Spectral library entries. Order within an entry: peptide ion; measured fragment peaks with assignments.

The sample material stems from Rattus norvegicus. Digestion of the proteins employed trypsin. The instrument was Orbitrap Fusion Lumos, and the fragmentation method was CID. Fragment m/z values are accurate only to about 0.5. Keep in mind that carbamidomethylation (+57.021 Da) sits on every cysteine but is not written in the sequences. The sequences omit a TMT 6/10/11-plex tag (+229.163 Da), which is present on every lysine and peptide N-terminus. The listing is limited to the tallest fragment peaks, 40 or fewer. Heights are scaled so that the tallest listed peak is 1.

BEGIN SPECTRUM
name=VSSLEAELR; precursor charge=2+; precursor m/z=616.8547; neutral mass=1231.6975
230.21 | 0.12
271.12 | 0.04 = y2-NH3
288.22 | 0.53 = y2
301.23 | 0.04 = a1
329.19 | 0.10 = b1
376.25 | 0.03
416.31 | 0.04 = b2
488.29 | 0.29 = y4
503.38 | 0.08 = b3
534.40 | 0.11
566.92 | 0.03
581.01 | 0.04
584.96 | 0.04
585.91 | 0.05
588.43 | 0.06 = a4
590.00 | 0.03
594.88 | 0.04
595.80 | 0.03
598.58 | 0.15
599.23 | 0.05 = y5-H2O
600.29 | 0.04
601.94 | 0.07
604.72 | 0.04
607.86 | 0.33 = precursor-H2O 2+
608.79 | 0.03
610.34 | 0.03
730.37 | 0.03 = y6
745.45 | 0.46 = b5
816.45 | 0.17 = b6
817.37 | 0.07
904.51 | 0.26 = y8
917.52 | 0.07 = a7
945.52 | 1.00 = b7
946.49 | 0.05 = b7 iso1
1003.50 | 0.08
1058.56 | 0.13 = b8
1074.57 | 0.09
1075.63 | 0.10
1076.63 | 0.17
1077.52 | 0.04
END SPECTRUM
Certainty: very high

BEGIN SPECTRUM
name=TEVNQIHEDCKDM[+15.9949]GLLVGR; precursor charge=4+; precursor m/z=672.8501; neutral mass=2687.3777
401.44 | 0.01
460.26 | 0.03 = b2
526.45 | 0.04 = b7 2+
559.33 | 0.03 = b3
571.19 | 0.05
591.04 | 0.03
592.54 | 0.09 = y13 3+
605.34 | 0.01
634.17 | 0.02
643.58 | 0.11 = b12 3+
645.56 | 0.01
648.56 | 0.04 = b9 2+
652.73 | 0.10
656.51 | 0.01
657.11 | 1.00
658.19 | 0.02
664.19 | 0.02
665.44 | 0.02
697.53 | 0.05 = y10 2+
723.19 | 0.04
743.76 | 0.02
749.28 | 0.02
755.09 | 0.05 = y11 2+
761.44 | 0.02 = y7
787.18 | 0.05
788.03 | 0.03
801.44 | 0.07 = b5
802.38 | 0.02 = b5 iso1
810.68 | 0.02
819.68 | 0.10 = y12 2+
820.48 | 0.02
823.42 | 0.02
839.20 | 0.02
844.88 | 0.05
856.17 | 0.10
887.97 | 0.08 = y13 2+
888.58 | 0.09
914.55 | 0.06 = b6
915.50 | 0.02 = b6 iso1
944.72 | 0.02
END SPECTRUM
Certainty: very high

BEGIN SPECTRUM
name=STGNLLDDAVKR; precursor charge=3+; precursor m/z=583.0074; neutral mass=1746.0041
230.22 | 0.09
351.88 | 0.99 = y4 2+ or b5 2+
409.42 | 1.00 = y5 2+
499.39 | 0.08
515.39 | 0.10 = y2-NH3
523.57 | 0.06
529.57 | 0.07
547.56 | 0.08
556.76 | 0.06
557.82 | 0.07
561.62 | 0.10
562.43 | 0.10
565.07 | 0.16
566.15 | 0.06
567.39 | 0.17
568.51 | 0.13
569.41 | 0.18
570.54 | 0.12
571.44 | 0.07
573.04 | 0.10
574.23 | 0.15
575.11 | 0.06
577.28 | 0.29 = precursor-H2O 3+
589.34 | 0.06 = b4
665.56 | 0.08 = y10 2+
702.40 | 0.20 = b5 or y4
703.39 | 0.08
716.40 | 0.06 = y11 2+
737.66 | 0.16
759.73 | 0.20
773.22 | 0.06
786.96 | 0.23 = b11 2+
787.65 | 0.29
795.25 | 0.47
796.18 | 0.87
797.15 | 0.31
930.50 | 0.37 = b7
931.54 | 0.14 = b7 iso1
1045.56 | 0.28 = b8 or y7
1046.57 | 0.16
END SPECTRUM
Certainty: very high

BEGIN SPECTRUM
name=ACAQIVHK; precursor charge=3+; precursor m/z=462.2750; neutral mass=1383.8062
226.14 | 0.12
230.15 | 0.11
257.17 | 0.53 = y2 2+
266.65 | 0.06 = b3 2+
275.16 | 0.04
306.76 | 0.24 = y3 2+
330.77 | 0.22 = b4 2+
343.17 | 0.06
347.28 | 0.11
363.30 | 0.07 = y4 2+
373.23 | 0.05
376.25 | 0.45 = y1
377.22 | 0.04 = y1 iso1
387.25 | 0.16 = b5 2+
424.18 | 0.05
430.09 | 0.11
440.33 | 0.13
450.62 | 0.16
451.36 | 0.05
456.44 | 0.33 = precursor-H2O 3+
468.28 | 0.18
491.22 | 0.05
505.34 | 0.20 = b7 2+
506.23 | 0.11
512.35 | 0.06
513.28 | 1.00 = y2
514.28 | 0.21
532.25 | 0.10 = b3
612.37 | 0.26 = y3
613.52 | 0.07 = y3 iso1
614.55 | 0.11
615.65 | 0.07
660.30 | 0.54 = b4
661.29 | 0.09 = b4 iso1
692.35 | 0.35
693.36 | 0.10
773.39 | 0.43 = b5
774.35 | 0.09 = b5 iso1
872.47 | 0.23 = b6
873.44 | 0.07 = b6 iso1
END SPECTRUM
Certainty: very high

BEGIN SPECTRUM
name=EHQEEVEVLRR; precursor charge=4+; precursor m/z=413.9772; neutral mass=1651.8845
175.11 | 0.09 = y1
182.12 | 0.08
234.77 | 0.28
248.75 | 0.29 = b2 2+
257.29 | 0.13
272.31 | 0.52 = y4 2+
298.75 | 0.08
312.77 | 0.36 = b3 2+
336.87 | 0.20 = y5 2+
359.26 | 0.22 = b1
369.23 | 0.07
374.72 | 0.10
376.26 | 0.07
377.22 | 0.20 = b4 2+ or y6-H2O 2+
380.73 | 1.00
386.52 | 0.49 = y6 2+
396.09 | 0.07
403.12 | 0.10
405.32 | 0.62
408.10 | 0.15
409.81 | 0.45 = precursor-H2O 4+
432.51 | 0.10 = y10 3+ or b5-H2O 2+
441.87 | 0.28 = b5 2+ or y7-H2O 2+
450.87 | 0.45 = y7 2+
488.10 | 0.06
491.42 | 0.11 = b6 2+
493.71 | 0.13 = b10 3+
496.26 | 0.65 = b2
497.29 | 0.19 = b2 iso1
499.64 | 0.07
506.31 | 0.12
515.45 | 0.79 = y8 2+
516.28 | 0.07
547.03 | 0.13
555.97 | 0.20 = b7 2+
570.68 | 0.35
571.42 | 0.22
579.44 | 0.41 = y9 2+
580.32 | 0.06
646.28 | 0.16
END SPECTRUM
Certainty: very high